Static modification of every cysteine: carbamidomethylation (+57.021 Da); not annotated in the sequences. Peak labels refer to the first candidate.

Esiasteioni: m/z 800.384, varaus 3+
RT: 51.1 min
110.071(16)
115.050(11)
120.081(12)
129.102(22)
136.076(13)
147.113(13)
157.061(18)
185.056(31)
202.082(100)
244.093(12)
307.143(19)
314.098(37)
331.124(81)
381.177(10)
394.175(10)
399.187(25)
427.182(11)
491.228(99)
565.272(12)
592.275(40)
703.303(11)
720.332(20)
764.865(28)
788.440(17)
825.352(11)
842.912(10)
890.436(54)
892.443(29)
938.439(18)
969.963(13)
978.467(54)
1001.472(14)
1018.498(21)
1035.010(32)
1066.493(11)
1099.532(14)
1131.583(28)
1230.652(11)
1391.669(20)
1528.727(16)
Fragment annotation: none
Peptide call: no peptide assigned
Precursor neutral mass: 2398.130 Da

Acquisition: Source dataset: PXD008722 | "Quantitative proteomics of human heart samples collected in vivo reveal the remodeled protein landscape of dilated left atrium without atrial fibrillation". The sample was sourced from Homo sapiens. Sample conditions: material: right atrium biopsy; clinical group: mitral valve regurgitation; fraction: 8. Proteolytic enzyme: trypsin. The fragmentation method was HCD, and the measurements were made on Q Exactive.